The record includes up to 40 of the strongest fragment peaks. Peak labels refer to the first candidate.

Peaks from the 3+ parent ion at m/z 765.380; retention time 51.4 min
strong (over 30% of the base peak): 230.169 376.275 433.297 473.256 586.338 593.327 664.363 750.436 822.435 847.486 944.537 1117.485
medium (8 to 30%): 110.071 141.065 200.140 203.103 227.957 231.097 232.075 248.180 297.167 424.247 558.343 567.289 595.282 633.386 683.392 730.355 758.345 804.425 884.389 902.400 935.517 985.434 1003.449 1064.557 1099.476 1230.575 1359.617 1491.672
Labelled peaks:
- y1, 376.28
- y2, 433.30
- y3, 593.33
- y3 2+, 297.17
- y4, 664.36
- y6, 822.44
- y7, 935.52
- y8, 1064.56
- b2, 231.10
- b5, 595.28
- b6, 758.35
- b8, 902.40
- b9, 1003.45
- b10, 1117.49
- b11, 1230.58
- b12, 1359.62
- y6-H2O, 804.43
- b8-H2O, 884.39
- b9-H2O, 985.43
- b10-H2O, 1099.48
- a2, 203.10
- a5, 567.29
- a6, 730.36
- int(AC(+57.02)), 232.08
- Imm-H, 110.07
- cleaved tag, 230.17
Assignment: TEVQHYSGTNIELGTAC(+57.02)GK(+229.16), probability 0.99
Monoisotopic mass: 2293.1212 Da
Cleavages seen: 13 of 18
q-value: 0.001

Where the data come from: Sampled organism(s): Drosophila melanogaster. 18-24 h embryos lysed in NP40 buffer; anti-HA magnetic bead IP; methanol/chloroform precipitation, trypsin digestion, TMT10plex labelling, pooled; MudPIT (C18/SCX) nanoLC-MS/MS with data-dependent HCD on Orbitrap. Sample details: material: embryos; time: 18-24 h after egg laying; extract: anti-HA immunoprecipitation; mixed conditions: BRWD3-HA IP and Oregon-R control IP, 3 replicates each. The sample was digested using trypsin. For these measurements the instrument was Orbitrap Fusion and fragmentation was done by HCD.